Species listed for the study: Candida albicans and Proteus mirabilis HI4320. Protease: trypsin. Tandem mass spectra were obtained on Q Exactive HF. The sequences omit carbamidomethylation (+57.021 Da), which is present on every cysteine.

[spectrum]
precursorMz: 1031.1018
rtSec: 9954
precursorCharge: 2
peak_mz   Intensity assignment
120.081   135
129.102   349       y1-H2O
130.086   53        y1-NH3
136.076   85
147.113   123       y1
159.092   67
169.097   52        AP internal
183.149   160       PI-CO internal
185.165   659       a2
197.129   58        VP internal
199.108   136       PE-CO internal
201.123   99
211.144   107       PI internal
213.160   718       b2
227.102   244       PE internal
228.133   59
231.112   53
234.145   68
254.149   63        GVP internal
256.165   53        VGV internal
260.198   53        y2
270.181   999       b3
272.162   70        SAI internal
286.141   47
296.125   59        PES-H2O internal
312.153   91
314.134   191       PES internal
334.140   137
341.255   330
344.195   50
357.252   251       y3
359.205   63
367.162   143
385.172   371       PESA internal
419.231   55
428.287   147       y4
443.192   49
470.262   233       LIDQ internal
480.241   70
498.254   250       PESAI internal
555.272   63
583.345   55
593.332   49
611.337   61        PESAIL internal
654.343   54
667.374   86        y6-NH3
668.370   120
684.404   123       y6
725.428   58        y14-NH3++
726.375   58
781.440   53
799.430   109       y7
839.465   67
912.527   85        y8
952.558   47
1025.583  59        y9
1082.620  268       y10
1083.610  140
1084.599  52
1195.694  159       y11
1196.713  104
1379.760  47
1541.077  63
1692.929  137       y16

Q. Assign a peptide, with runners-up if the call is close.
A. LVGVPESAILGLIDQQAPIK (high)

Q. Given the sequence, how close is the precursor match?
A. The error is +0.4 ppm, given a calculated m/z of 1031.1013.

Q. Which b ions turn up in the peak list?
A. b2 and b3.